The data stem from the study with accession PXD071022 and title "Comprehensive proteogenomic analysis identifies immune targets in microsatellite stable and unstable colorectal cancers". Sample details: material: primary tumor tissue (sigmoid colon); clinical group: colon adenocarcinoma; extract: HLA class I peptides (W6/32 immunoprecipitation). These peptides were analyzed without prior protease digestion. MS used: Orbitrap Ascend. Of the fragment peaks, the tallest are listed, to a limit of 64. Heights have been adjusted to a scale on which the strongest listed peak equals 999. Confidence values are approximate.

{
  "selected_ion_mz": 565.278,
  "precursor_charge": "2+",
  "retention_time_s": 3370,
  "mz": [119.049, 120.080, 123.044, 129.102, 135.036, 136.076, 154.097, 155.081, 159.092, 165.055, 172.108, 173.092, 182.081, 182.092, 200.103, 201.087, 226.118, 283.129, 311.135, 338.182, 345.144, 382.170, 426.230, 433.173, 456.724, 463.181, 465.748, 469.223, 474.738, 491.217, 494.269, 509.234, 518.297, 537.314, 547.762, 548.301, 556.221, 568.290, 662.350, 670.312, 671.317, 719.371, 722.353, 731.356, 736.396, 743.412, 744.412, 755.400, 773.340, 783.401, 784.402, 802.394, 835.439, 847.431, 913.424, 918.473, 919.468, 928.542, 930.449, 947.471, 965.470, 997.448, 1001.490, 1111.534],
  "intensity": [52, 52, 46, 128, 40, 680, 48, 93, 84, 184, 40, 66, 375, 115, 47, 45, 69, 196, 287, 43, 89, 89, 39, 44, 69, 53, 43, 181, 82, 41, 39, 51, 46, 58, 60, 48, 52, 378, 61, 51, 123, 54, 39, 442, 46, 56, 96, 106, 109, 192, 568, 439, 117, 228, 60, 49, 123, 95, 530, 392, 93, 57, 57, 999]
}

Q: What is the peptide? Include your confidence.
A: {"QAQAYVMRY": "99%"}

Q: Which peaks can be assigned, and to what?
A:
m/z 136.076: immonium Y
m/z 172.108: a2
m/z 182.081: y1
m/z 182.092: b2-H2O
m/z 200.103: b2
m/z 311.135: b3-NH3
m/z 338.182: y2
m/z 382.170: b4-NH3
m/z 469.223: y3
m/z 474.738: b8(2+)
m/z 568.290: y4
m/z 731.356: y5
m/z 802.394: y6
m/z 913.424: y7-NH3
m/z 930.449: y7
m/z 1001.490: y8

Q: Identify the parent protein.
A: MHC class II transactivator (CIITA, P33076), residues 573 to 581.

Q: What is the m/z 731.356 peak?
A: The identity of the m/z 731.356 peak is y5: the last 5 residues (YVMRY), charge 1+.